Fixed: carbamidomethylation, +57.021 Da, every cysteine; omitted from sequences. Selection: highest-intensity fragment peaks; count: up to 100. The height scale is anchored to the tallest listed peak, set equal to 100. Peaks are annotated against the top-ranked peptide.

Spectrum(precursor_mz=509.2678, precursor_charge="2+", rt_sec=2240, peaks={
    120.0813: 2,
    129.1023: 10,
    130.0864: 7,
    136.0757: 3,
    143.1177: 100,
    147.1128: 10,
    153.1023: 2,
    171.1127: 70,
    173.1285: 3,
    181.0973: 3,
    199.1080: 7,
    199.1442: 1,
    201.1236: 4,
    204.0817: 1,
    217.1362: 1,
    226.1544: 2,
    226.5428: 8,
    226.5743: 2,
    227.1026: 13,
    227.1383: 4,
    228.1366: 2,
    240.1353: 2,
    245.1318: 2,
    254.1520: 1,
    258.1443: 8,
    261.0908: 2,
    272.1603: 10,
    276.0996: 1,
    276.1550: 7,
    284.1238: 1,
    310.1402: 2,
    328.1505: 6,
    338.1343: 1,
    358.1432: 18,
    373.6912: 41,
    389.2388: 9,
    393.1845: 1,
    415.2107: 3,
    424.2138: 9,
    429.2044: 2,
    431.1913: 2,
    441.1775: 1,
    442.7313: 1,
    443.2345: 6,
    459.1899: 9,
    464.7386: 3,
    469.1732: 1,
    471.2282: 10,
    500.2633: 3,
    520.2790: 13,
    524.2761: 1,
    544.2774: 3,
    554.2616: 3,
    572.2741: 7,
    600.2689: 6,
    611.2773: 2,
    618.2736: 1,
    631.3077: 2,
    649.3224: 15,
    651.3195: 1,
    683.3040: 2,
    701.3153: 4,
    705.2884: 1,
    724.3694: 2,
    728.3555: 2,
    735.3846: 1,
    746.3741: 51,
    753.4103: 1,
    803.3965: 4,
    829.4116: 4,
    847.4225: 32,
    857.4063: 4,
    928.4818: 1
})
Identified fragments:
ion	m/z
y1+ +K	147.1128
y2+ +E	276.1550
y3+ +I	389.2388
y4+ +M	520.2790
y5+ +E	649.3224
y6+ +P	746.3741
y6++	373.6912
y7+ +T	847.4225
y7++	424.2138
b2+ +AV	171.1127
b3+ +T	272.1603
y1-H2O+	129.1023
y1-NH3+	130.0864
y2-H2O+	258.1443
y5-H2O+	631.3077
y7-H2O+	829.4116
y7-H2O++	415.2107
y8-H2O+	928.4818
y8-H2O++	464.7386
b2-H2O+	153.1023
b3-H2O+	254.1520
b7-H2O+	724.3694
a2+	143.1177
parent-H2O++	500.2633
VT-CO internal	173.1285
TP-H2O internal	181.0973
TP internal	199.1080
VT internal	201.1236
MI-CO internal	217.1362
PE internal	227.1026
MI internal	245.1318
EM internal	261.0908
TPE-H2O internal	310.1402
TPE internal	328.1505
PEM internal	358.1432
TPEM internal	459.1899
PEMI internal	471.2282
PEMIE internal	600.2689
Top candidate: AVTPEMIEK - almost certain, 99%
Molecular formula: C44H76N10O15S; Monoisotopic mass: 1016.5212 Da; Precursor mass error: -0.2 ppm; Backbone bonds with an ion: 7 of 8; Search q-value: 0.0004; From protein: Serine-pyruvate aminotransferase/archaeal aspartate aminotransferase (Ferpe_0342, H9UAE0); Measured neutral mass: 1016.521 Da; Order taken from the database: A1-V2

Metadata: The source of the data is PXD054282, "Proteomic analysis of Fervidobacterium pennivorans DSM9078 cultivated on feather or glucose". Sample organism: Fervidobacterium pennivorans DSM 9078. The sample was digested using trypsin. Measured on Orbitrap Exploris 480.